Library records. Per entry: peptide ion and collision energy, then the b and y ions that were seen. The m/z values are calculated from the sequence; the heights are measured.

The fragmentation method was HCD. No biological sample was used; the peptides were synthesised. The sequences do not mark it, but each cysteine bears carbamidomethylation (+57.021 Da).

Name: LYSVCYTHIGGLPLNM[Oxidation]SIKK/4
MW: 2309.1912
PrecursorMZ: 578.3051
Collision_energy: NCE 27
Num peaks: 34
147.11 4 y1
159.11 34 y4^3
275.21 3 y2
277.15 34 b2
364.19 6 b3
368.70 2 y6^2
473.77 49 y8^2
475.27 2 y13^3
475.32 2 y4
508.96 2 y14^3
512.73 1 b8^2
530.32 1 y9^2
563.31 2 y15^3
587.34 8 y11^2
616.66 35 y16^3
622.36 3 y5
626.29 2 b11^2
643.88 5 y12^2
649.68 22 y17^3
678.69 100 y18^3
682.84 1 b12^2
712.41 9 y13^2
733.04 26 y19^3
736.40 13 y6
762.93 9 y14^2
844.46 17 y15^2
849.49 5 y7
924.48 62 y16^2
946.54 25 y8
974.01 4 y17^2
1017.53 4 y18^2
1116.64 2 y10
1173.67 5 y11
1251.58 4 b11

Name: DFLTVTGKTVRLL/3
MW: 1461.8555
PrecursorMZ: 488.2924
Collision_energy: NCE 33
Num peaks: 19
132.10 16 y1
245.19 4 y2
263.10 37 b2
365.25 4 y6^2
376.19 2 b3
393.76 7 y7^2
401.29 6 y3
444.29 53 y8^2
493.82 37 y9^2
500.36 8 y4
544.35 88 y10^2
600.89 100 y11^2
601.40 86 y5
674.42 2 y12^2
729.50 7 y6
786.52 25 y7
887.57 37 y8
986.64 7 y9
1087.68 2 y10

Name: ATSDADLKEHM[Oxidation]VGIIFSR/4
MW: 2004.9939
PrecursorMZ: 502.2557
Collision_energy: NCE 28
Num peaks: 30
173.09 38 b2
175.12 9 y1
261.66 8 y4^2
262.15 14 y2
375.15 3 b4
409.22 60 y3
469.76 6 y8^2
482.60 15 y12^3
520.94 2 y13^3
522.30 50 y4
538.29 6 y9^2
544.62 20 y14^3
561.22 1 b6
582.97 17 y15^3
602.81 6 y10^2
611.98 100 y16^3
635.39 21 y5
645.66 40 y17^3
666.86 16 y11^2
686.31 8 b13^2
692.41 66 y6
723.40 16 y12^2
742.86 3 b14^2
780.91 24 y13^2
791.48 28 y7
816.43 21 y14^2
873.95 19 y15^2
917.46 5 y16^2
938.51 6 y8
1075.57 1 y9

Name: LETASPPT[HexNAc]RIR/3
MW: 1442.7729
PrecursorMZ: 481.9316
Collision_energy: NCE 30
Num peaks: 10
175.12 3 y1
243.13 18 b2
344.18 1 b3
471.77 13 y6^2
515.29 14 y7^2
550.81 13 y8^2
601.33 100 y9^2
665.85 31 y10^2
845.48 1 y5
942.54 2 y6

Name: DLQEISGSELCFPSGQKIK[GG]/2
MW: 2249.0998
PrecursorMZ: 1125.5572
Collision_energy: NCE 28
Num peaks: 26
229.12 11 b2
261.16 26 y1
357.18 29 b3
374.24 19 y2
486.22 100 b4
502.33 20 y3
599.30 29 b5
630.39 3 y4
686.34 16 b6
687.41 8 y5
743.36 4 b7
774.45 7 y6
830.39 10 b8
871.50 96 y7
882.95 3 y15^2
1018.57 30 y8
1072.52 11 b10
1178.60 22 y9
1232.55 5 b11
1291.68 12 y10
1379.61 4 b12
1420.73 4 y11
1507.76 7 y12
1564.78 16 y13
1651.81 23 y14
1764.89 3 y15

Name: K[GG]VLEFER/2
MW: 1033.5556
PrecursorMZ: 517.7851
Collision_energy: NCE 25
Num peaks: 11
175.12 8 y1
304.16 7 y2
342.21 33 b2
451.23 17 y3
455.30 16 b3
580.27 29 y4
584.34 7 b4
693.36 100 y5
731.41 3 b5
792.43 12 y6
860.45 3 b6

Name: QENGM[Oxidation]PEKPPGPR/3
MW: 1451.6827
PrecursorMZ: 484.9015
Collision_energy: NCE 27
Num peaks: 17
258.11 4 b2
262.15 31 y5^2
326.20 10 y6^2
329.19 1 y3
390.72 2 y7^2
426.25 26 y4
439.25 100 y8^2
512.77 6 y9^2
523.30 68 y5
541.28 25 y10^2
576.21 2 b5
598.30 42 y11^2
651.39 10 y6
662.82 9 y12^2
780.44 2 y7
802.30 1 b7
877.49 8 y8

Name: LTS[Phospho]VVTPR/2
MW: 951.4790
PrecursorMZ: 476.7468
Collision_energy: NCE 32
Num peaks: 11
175.12 12 y1
215.14 21 b2
236.65 4 y4^2
272.17 27 y2
373.22 63 y3
382.14 5 b3
420.20 2 y7^2
472.29 100 y4
571.36 29 y5
738.35 17 y6
839.40 3 y7

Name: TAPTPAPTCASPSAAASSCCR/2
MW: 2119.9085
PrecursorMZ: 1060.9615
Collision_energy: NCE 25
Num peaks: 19
371.19 3 b4
539.28 7 b6
669.24 4 y5
740.28 1 y6
791.82 12 y15^2
875.87 59 y17^2
926.39 1 y18^2
968.45 1 b10
974.92 100 y19^2
1010.44 4 y20^2
1055.48 3 b11
1066.44 10 y10
1153.47 5 y11
1224.51 1 y12
1381.64 2 b15
1384.54 2 y13
1582.64 18 y15
1750.73 10 y17
1851.78 1 y18

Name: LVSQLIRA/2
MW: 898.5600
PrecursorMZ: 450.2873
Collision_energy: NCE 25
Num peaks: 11
213.16 24 b2
246.16 3 y2
300.19 2 b3
344.21 6 y6^2
359.24 7 y3
393.75 1 y7^2
428.25 1 b4
472.32 10 y4
600.38 6 y5
687.41 100 y6
786.48 9 y7

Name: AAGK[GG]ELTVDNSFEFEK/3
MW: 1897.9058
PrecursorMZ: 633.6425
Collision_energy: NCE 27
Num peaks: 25
143.08 22 b2
147.11 9 y1
200.10 2 b3
276.16 7 y2
342.69 2 b6^2
393.21 8 b7^2
423.22 19 y3
442.24 7 b4
500.26 5 b9^2
552.27 21 y4
557.76 8 y9^2
571.28 12 b5
600.80 5 b11^2
684.37 21 b6
785.42 41 b7
786.37 39 y6
850.41 5 y13^2
878.92 20 y14^2
884.48 14 b8
900.41 36 y7
1015.44 100 y8
1114.51 24 y9
1215.55 14 y10
1328.64 4 y11
1457.68 6 y12

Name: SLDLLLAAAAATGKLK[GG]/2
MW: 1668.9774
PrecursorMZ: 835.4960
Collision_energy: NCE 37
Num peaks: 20
201.12 32 b2
261.16 26 y1
316.15 100 b3
374.24 32 y2
429.23 52 b4
502.33 24 y3
542.32 36 b5
559.36 39 y4
655.40 6 b6
660.40 38 y5
726.44 6 b7
731.44 29 y6
797.48 4 b8
802.48 33 y7
868.51 11 b9
873.52 36 y8
944.55 35 y9
1015.59 38 y10
1128.67 26 y11
1241.76 8 y12